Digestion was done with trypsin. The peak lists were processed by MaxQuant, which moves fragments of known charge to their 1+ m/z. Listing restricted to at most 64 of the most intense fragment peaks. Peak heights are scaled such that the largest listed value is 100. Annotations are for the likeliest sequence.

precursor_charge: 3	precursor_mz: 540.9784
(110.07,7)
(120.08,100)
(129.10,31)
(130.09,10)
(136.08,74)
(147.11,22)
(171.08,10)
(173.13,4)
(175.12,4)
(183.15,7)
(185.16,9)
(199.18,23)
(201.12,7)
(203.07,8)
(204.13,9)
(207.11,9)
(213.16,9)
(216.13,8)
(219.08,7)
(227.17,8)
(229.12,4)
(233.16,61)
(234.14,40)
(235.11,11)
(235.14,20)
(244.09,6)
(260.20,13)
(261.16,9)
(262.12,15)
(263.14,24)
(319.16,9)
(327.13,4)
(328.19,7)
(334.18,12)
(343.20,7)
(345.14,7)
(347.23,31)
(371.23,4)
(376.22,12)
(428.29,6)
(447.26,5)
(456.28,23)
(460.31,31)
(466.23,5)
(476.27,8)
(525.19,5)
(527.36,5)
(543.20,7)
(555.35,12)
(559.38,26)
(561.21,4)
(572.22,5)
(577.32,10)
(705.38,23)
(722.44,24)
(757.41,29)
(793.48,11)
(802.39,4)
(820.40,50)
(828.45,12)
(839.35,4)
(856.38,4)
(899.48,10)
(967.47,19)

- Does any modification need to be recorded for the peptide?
  No, nothing to report.

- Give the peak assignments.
  136.08 is imm. Y | 234.14 is y2 | 460.31 is y4 | 129.10 is y1-H2O | 347.23 is y3 | 757.41 is b7 | 559.38 is y5 | 722.44 is y6 | 456.28 is b4 | 147.11 is y1 | 334.18 is AYV internal | 828.45 is b8 | 376.22 is YVI internal | 555.35 is b5 | 793.48 is y7 | 130.09 is y1-NH3 | 899.48 is b9 | 216.13 is y2-H2O | 345.14 is SDAA internal | 343.20 is b3 | 328.19 is VDI internal | 428.29 is a4 | 527.36 is a5

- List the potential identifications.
  KVDIVSDAAYVILSK (confidence 0.99)

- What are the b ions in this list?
  b3, b4, b5, b7, b8 and b9.

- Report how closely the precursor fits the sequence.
  Error 0.0 ppm vs. calculated m/z 540.9784.